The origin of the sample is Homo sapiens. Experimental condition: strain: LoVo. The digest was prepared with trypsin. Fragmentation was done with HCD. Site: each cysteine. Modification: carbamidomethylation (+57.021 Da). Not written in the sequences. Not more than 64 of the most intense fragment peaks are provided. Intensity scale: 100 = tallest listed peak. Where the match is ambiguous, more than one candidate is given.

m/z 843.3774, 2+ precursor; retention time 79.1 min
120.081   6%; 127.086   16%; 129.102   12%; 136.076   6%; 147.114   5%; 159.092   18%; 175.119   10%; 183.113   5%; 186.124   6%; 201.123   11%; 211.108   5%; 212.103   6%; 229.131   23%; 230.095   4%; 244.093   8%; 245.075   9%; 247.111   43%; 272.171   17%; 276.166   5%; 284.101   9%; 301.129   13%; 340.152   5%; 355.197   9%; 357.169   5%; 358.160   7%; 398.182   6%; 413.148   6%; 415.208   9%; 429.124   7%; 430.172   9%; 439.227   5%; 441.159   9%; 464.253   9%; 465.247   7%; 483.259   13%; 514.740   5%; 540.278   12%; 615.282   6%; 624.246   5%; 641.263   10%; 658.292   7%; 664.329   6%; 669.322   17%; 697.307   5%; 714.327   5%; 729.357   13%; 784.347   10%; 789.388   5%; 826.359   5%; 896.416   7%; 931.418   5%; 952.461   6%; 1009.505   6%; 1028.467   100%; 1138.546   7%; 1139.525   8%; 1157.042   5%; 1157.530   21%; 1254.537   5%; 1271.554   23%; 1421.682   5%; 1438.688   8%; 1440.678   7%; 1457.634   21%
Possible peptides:
1. [+43.0058]-GKWNEPFDETYTR [fairly confident, 90%]
Mods: carbamylation on the N-terminus; Chemical formula: C75H104N20O25; Calculated monoisotopic mass: 1684.7481 Da; Precursor error: -4.7 ppm; Intensity explained: 54%; Observed mass: 1684.740 Da
Peak labels:
175.119  y1
276.166  y2
439.227  y3
540.278  y4
669.322  y5
784.347  y6
931.418  y7
1028.467  y8
514.740  y8 2+
1157.530  y9
1271.554  y10
1457.634  y11
229.131  b2
415.208  b3
658.292  b5
1254.537  y10-NH3
212.103  b2-NH3
398.182  b3-NH3
641.263  b5-NH3
244.093  int NE
245.075  int DE
301.129  int WN
430.172  int WNE
120.081  imm F
136.076  imm Y
159.092  imm W